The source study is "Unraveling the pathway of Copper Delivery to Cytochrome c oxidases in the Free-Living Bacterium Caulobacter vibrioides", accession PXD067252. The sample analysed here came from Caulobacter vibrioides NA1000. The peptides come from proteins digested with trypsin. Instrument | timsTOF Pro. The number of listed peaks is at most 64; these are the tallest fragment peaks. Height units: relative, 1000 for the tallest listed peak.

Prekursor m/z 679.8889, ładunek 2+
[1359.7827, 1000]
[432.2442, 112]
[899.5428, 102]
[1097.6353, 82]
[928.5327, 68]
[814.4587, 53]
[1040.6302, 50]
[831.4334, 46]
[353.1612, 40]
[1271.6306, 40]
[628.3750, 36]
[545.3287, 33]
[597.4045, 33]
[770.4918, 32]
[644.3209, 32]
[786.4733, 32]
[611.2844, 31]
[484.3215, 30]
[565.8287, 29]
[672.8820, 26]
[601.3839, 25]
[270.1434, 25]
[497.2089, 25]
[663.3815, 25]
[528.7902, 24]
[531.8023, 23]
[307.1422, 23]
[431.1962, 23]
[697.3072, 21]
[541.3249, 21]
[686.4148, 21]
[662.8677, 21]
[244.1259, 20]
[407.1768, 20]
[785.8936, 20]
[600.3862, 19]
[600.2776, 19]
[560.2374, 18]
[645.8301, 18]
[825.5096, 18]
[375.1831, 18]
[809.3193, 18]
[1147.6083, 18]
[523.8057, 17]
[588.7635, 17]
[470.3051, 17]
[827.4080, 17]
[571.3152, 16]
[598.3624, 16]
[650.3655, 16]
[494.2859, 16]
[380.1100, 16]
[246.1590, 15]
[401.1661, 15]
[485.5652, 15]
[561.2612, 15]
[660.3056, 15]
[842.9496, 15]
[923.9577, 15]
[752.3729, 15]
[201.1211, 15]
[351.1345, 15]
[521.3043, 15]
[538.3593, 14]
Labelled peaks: 432.2442 [y4], 545.3287 [y5], 470.3051 [b4], 628.3750 [b6], 814.4587 [b7], 1040.6302 [b9], 1097.6353 [b10], 244.1259 [y2-H2O]
Candidates, best first:
- RLSLTGWLLGDK 90%
PTMs: none; Theoretical neutral mass: 1357.7718 Da; Intensity explained: 15%; Bond coverage: 6 of 11; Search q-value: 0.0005; From protein: Prolyl 4-hydroxylase, alpha subunit (CCNA_02912, A0A0H3CBT9); Residues: 229-240; Protein's organism: Caulobacter vibrioides; Neutral mass: 1357.763 Da